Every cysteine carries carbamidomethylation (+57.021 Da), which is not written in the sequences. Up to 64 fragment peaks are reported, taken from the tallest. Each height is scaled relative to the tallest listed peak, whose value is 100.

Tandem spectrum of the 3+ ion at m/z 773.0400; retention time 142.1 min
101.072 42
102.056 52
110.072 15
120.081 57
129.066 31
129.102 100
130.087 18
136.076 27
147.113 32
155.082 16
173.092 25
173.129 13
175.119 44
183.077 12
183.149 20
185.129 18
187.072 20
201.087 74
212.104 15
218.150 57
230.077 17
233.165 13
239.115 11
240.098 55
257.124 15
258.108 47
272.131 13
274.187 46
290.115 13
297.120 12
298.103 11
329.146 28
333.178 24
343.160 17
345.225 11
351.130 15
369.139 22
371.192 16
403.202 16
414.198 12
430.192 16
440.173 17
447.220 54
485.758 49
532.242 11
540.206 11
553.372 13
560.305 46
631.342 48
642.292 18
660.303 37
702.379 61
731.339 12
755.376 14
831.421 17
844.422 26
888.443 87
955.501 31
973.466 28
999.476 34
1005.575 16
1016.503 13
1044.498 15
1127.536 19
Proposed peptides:
1) CKLEGAIAEAEQQGEAALNDAK at M+1, probability 0.75
2) CKLEGAIAEAEQ(deam)QGEAALNDAK, probability 0.10
Either deamidation, or the instrument picked a heavier isotope.
Source protein: Keratin, type II cuticular Hb2 (KRT82, Q9NSB4); Species: Homo sapiens
Annotated peaks (best match):
y1: 147.113
y2: 218.150
y3: 333.178
y4: 447.220
y5: 560.305
y6: 631.342
y7: 702.379
y8: 831.421
y9: 888.443
y10: 1016.503
y1-H2O: 129.102
y1-NH3: 130.087
y4-NH3: 430.192
y10-NH3: 999.476
y11-NH3: 1127.536
b6-NH3: 642.292
b7-NH3: 755.376
int(EGA-H2O): 240.098
int(EGA): 258.108
int(AEQ): 329.146
int(LND): 343.160
int(LEGA): 371.192
int(ALND): 414.198
Imm-Q: 101.072
Imm-E: 102.056

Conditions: The sample material stems from Homo sapiens. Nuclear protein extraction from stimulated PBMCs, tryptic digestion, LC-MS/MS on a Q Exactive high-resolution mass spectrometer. Sample conditions: material: peripheral blood mononuclear cells; treatment: inflammatory stimulation; extract: nuclear proteins; method: Q Exactive LC-MS/MS. Digestion: trypsin. Note that fragmentation was by HCD.